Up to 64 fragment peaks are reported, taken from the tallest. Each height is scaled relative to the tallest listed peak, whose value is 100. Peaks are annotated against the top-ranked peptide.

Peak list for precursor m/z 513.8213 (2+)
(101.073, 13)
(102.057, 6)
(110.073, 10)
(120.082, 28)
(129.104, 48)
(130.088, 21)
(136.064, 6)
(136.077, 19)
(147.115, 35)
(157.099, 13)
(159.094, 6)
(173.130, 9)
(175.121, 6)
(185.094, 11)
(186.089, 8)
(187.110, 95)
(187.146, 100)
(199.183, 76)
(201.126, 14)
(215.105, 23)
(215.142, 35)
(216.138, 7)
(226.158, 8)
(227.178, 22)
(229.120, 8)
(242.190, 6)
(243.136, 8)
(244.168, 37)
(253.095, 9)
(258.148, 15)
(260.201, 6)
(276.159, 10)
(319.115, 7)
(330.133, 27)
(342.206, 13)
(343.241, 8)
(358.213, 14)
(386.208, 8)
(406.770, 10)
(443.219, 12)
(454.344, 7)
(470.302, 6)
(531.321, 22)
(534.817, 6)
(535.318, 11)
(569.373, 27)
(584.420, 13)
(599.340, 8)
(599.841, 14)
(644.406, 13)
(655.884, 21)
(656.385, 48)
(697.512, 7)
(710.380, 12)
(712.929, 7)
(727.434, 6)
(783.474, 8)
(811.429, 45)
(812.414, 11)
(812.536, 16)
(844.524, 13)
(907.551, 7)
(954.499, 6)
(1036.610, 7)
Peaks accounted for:
129.104: y1-H2O
130.088: y1-NH3
147.115: y1
187.110: a2
215.105: b2
226.158: y2-H2O
244.168: y2
330.133: b3
342.206: int. DLI
343.241: y3
406.770: y7++
443.219: b4
454.344: int. LIKV
470.302: int. DLIK
584.420: y5
697.512: y6
783.474: b7
812.536: y7
Best candidate: DVDLIKVPK
Estimated confidence: 0.99
Formula: C47H83N11O14
Calculated monoisotopic mass: 1025.6121 Da
Precursor error: +15.5 ppm
Matched intensity: 34%
Backbone bonds with an ion: 6 of 8
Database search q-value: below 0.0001
Neutral mass: 1025.628 Da
Order taken from the database: D1-V2, I5-K6

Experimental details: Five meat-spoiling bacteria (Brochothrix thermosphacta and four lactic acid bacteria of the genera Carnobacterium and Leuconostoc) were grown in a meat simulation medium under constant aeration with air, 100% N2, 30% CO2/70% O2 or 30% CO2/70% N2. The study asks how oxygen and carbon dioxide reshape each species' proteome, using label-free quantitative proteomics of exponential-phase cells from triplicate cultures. Conditions of this sample: material: bacterial cells; medium: meat simulation medium; time: exponential growth phase. Protease: trypsin. The spectra come from Q Exactive HF-X, and fragmentation was by HCD.